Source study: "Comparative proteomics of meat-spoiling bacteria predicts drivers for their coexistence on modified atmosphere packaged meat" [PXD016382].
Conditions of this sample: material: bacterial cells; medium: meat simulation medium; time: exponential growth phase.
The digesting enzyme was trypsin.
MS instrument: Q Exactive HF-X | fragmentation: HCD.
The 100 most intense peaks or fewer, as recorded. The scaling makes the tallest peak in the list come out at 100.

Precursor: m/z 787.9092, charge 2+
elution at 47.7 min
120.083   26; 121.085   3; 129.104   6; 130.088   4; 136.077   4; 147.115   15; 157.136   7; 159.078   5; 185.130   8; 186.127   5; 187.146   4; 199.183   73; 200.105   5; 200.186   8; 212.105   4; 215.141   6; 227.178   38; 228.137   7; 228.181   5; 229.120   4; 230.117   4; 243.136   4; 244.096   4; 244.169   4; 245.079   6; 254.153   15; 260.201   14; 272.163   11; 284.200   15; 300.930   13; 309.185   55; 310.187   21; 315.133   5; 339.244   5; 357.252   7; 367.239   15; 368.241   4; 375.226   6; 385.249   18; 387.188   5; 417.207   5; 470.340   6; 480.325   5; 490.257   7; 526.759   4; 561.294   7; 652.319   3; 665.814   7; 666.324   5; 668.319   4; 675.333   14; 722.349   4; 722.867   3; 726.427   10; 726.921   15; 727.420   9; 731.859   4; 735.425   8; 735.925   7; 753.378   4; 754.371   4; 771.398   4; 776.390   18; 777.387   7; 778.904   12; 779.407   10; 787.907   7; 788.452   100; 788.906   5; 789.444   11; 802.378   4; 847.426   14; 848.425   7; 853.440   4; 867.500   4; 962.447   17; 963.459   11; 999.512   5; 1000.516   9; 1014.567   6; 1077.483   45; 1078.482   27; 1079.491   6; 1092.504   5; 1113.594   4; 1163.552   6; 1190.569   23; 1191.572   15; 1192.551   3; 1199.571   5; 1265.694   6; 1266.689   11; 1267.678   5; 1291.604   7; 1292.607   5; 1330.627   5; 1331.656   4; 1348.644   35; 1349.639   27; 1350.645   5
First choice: LLGTLDDATNADDLK (firm, 99%)
Modified residues: none
Chemical formula: C66H111N17O27
Theoretical neutral mass: 1573.7835 Da
Backbone bonds with an ion: 13 of 14
Order taken from the database: none
Ions assigned: [(147.115, "y1"), (260.201, "y2"), (375.226, "y3"), (490.257, "y4"), (561.294, "y5"), (675.333, "y6"), (776.390, "y7"), (847.426, "y8"), (962.447, "y9"), (1077.483, "y10"), (1190.569, "y11"), (1291.604, "y12"), (1348.644, "y13"), (227.178, "b2"), (284.200, "b3"), (385.249, "b4"), (129.104, "y1-H2O"), (130.088, "y1-NH3"), (1330.627, "y13-H2O"), (665.814, "y13-H2O^2"), (367.239, "b4-H2O"), (480.325, "b5-H2O"), (199.183, "a2"), (357.252, "a4"), (778.904, "p-H2O^2"), (787.907, "p^2"), (159.078, "int(GT)"), (187.146, "int(TL-CO)"), (215.141, "int(TL)"), (229.120, "int(LD)"), (254.153, "int(LGT-H2O)"), (272.163, "int(LGT)"), (200.186, "a2 isotope"), (228.181, "b2 isotope"), (368.241, "b4-H2O isotope"), (777.387, "y7 isotope"), (779.407, "p-H2O^2 isotope"), (848.425, "y8 isotope"), (963.459, "y9 isotope"), (1078.482, "y10 isotope"), (1079.491, "y10 2nd isotope"), (1191.572, "y11 isotope"), (1292.607, "y12 isotope"), (1349.639, "y13 isotope"), (1350.645, "y13 2nd isotope")]